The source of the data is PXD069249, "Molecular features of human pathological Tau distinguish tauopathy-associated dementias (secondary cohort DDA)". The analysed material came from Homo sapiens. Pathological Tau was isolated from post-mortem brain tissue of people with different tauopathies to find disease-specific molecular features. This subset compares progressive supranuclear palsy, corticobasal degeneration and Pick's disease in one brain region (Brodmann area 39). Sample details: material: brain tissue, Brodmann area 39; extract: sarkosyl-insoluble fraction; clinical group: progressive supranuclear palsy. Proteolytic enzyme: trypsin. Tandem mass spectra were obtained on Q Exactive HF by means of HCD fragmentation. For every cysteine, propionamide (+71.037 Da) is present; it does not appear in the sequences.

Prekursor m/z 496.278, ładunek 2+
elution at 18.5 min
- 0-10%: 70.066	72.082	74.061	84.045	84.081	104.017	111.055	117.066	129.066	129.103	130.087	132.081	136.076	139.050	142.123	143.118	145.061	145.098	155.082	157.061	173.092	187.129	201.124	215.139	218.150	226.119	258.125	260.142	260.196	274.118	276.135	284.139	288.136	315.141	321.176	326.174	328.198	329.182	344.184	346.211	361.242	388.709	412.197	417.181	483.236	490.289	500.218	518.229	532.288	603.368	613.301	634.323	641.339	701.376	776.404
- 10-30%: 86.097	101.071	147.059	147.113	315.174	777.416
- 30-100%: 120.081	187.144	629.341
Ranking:
  TICIETIK, probability 99%
Modified residues: only the fixed ones
Elemental formula: C43H78N10O14S
Theoretical neutral mass: 990.5420 Da
Matched intensity: 44%
Bonds covered: 6 of 7
Taxon: Homo sapiens
Annotation: 74.06: a1 | 84.05: Imm-E-H2O | 84.08: Imm-K-NH3 | 86.10: Imm-L/I | 129.10: y1-H2O | 130.09: y1-NH3 | 147.11: y1 | 187.14: a2 | 215.14: b2 | 260.20: y2 | 344.18: int IET | 361.24: y3 | 417.18: int CIE | 490.29: y4 | 518.23: int CIET | 603.37: y5 | 613.30: b5-H2O | 777.42: y6